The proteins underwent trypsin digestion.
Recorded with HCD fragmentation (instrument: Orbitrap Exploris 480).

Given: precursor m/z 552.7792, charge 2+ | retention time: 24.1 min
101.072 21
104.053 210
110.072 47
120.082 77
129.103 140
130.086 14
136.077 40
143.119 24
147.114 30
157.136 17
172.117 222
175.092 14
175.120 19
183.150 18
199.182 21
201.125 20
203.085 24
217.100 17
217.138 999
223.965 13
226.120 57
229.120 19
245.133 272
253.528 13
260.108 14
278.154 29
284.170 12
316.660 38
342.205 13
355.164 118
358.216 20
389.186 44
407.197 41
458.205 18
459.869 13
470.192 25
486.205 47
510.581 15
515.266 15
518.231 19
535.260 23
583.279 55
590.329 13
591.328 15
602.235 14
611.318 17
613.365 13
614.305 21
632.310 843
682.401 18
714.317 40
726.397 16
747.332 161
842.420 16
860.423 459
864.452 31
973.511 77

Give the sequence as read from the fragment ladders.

Precursor record: m/z 552.7792 | charge 2+ | neutral mass 1103.544 Da.

y fragments, read from the C-terminus, starting with one water and one proton (19.018):
y1 147.114: +128.096 = K
y2 278.154: +131.040 = M
y3 407.197: +129.043 = E
y4 535.260: +128.063 = Q
y5 632.310: +97.050 = P
y6 747.332: +115.022 = D
y7 860.423: +113.091 = L/I
y8 973.511: +113.088 = L/I
From the end of the y ladder to the whole peptide (MH+): 131.04 = M

b ions in order from the N-terminus, measured from a proton (1.007):
b2 245.133: +244.126 = possibly F + P, or L/I + M (order not shown)
b3 358.216: +113.083 = L/I

The sequence assigned to this spectrum is MILDPQEMK, and its computed mass is 1103.536 Da. The steps do not tell L from I, so the letters chosen there are not shown by the ladders.

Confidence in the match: 99%
Ions assigned:
Imm-Q	101.07
Imm-M	104.05
y1-H2O	129.10
y1-NH3	130.09
y1	147.11
LD-CO internal	201.13
a2	217.14
PQ internal	226.12
LD internal	229.12
b2	245.13
y2	278.15
y5 2+	316.66
ILD internal	342.21
PQE internal	355.16
b3	358.22
y3-H2O	389.19
y3	407.20
DPQE internal	470.19
PQEM internal	486.21
y4-NH3	518.23
y4	535.26
y5-H2O	614.31
y5	632.31
y6	747.33
y7-H2O	842.42
y7	860.42
y8	973.51